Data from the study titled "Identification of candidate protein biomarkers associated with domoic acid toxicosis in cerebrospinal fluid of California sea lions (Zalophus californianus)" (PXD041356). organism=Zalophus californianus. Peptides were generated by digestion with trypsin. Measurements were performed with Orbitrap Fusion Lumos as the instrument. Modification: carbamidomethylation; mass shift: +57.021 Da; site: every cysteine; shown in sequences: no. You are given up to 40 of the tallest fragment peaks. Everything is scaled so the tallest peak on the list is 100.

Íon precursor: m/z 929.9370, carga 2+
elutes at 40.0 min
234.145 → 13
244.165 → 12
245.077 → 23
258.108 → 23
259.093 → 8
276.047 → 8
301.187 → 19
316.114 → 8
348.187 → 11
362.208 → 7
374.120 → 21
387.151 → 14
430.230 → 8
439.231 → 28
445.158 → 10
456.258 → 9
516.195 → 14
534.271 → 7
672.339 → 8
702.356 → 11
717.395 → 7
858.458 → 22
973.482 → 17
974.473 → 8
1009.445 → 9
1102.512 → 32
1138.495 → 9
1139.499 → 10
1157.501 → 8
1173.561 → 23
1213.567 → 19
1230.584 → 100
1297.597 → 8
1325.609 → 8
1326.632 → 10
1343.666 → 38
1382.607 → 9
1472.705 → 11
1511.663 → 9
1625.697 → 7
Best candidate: AADEELGAEDRPAWNSK
How sure: 99%
Chemical formula: C78H119N23O30
Monoisotopic mass: 1857.8493 Da
Precursor mass error: +5.4 ppm
Share of listed intensity explained: 79%
Protein's organism: Zalophus californianus
Stretches of unproven order: A1-D3, P12-A13, S16-K17
Marked peaks: y2 234.145 | int DE 245.077 | b3 258.108 | int EE 259.093 | int ADE 316.114 | y3 348.187 | int DEE 374.120 | b4 387.151 | int ADEE 445.158 | b5 516.195 | y4 534.271 | y12 2+ 672.339 | y6 702.356 | y7 858.458 | y8 973.482 | y9 1102.512 | b11-H2O 1139.499 | b11 1157.501 | y10 1173.561 | y11-NH3 1213.567 | y11 1230.584 | a13 1297.597 | b13 1325.609 | y12-NH3 1326.632 | y12 1343.666 | y13 1472.705 | b14 1511.663 | b15 1625.697